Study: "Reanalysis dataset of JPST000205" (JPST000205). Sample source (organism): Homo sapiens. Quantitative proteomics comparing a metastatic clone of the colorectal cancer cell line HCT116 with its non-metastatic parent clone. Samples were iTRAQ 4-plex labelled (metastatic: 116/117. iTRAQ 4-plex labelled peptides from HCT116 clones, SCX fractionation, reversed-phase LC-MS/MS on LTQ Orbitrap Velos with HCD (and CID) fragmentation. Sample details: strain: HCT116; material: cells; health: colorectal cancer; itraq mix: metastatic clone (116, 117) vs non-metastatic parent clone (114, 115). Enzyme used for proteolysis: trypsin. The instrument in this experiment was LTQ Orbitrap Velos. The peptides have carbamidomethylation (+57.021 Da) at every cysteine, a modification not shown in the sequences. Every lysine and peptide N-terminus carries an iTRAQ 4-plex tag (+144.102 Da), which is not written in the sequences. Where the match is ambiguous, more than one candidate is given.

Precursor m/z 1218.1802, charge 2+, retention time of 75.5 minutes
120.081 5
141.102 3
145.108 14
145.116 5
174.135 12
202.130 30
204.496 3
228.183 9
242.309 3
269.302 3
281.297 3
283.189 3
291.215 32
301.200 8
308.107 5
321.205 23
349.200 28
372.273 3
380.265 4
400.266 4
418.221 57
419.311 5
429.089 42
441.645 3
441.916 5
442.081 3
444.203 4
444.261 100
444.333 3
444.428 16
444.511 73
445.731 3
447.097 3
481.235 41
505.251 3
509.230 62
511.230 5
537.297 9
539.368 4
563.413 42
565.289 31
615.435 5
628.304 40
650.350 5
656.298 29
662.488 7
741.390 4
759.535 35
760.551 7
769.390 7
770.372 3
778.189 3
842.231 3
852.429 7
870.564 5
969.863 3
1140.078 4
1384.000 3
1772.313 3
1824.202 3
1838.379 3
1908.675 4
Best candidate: GFCFITFKEEEPVKK (0.99)
Modified residues: only the fixed ones; Formula: C103[13C]12H179N23[15N]4O28S; Backbone bonds with an ion: 8 of 14; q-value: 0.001; Protein: Heterogeneous nuclear ribonucleoprotein D0 (HNRNPD, Q14103); Location: 224-238; Organism: Homo sapiens; Observed mass: 2434.346 Da; Stretches of unproven order: T6-E11, P12-V13
What each peak is:
  291.215 y1
  563.413 y2
  759.535 y4
  202.130 b1
  349.200 b2
  509.230 b3
  656.298 b4
  769.390 b5
  870.564 y5-H2O
  174.135 a1
  321.205 a2
  481.235 a3
  628.304 a4
  741.390 a5
  308.107 int FC
  372.273 int VK
  120.081 imm(F)